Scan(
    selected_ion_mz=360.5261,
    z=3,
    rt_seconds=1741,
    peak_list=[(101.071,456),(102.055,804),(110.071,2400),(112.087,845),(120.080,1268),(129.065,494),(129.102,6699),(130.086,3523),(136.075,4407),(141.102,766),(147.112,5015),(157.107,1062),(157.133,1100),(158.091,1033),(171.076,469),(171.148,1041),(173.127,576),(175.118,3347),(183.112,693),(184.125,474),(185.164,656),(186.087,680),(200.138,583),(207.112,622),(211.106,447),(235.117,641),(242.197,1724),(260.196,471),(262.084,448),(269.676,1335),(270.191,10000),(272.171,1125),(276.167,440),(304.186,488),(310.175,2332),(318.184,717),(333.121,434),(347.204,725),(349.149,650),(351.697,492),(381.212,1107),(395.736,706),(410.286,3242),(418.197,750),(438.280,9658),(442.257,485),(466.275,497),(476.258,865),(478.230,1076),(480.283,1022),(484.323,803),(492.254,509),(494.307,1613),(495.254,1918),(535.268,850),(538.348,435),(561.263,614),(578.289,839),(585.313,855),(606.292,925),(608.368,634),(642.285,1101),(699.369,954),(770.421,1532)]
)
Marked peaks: 147.112 y1; 310.175 y2; 381.212 y3; 495.254 y4; 642.285 y5; 270.191 b2; 184.125 b3++; 438.280 b4; 585.313 b5; 129.102 y1-H2O; 130.086 y1-NH3; 478.230 y4-NH3; 578.289 y5-CH4SO; 175.118 b3-H2O++; 242.197 a2; 410.286 a4; 158.091 int NA-CO; 186.087 int NA; 262.084 int M(ox)N; 333.121 int AM(ox)N; 349.149 int NAY; 112.087 R-NH3 immonium; 136.075 Y immonium
Best candidate: RLPAM(ox)NAYK [99%]
PTMs: oxidation on M5
Molecular formula: C47H78N14O13S
Calculated monoisotopic mass: 1078.5594 Da
Error: -2.7 ppm
Share of listed intensity explained: 65%
Protein: Cytochrome b (VC_0574, Q9KUE7)
Residues: 11-19
Species: Vibrio cholerae
Neutral mass: 1078.556 Da
Residues whose order the peaks leave open: R1-L2

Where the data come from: Source species: Vibrio cholerae O1 biovar El Tor str. N16961. Recorded for this sample: material: cell lysate immunoprecipitate; genotype: wild type with SPA-tagged vcdP over-expression plasmid; treatment: anti-FLAG pull-down; medium: LB; time: mid-log phase. Protease: trypsin. Fragmentation: HCD; instrument: Q Exactive Plus.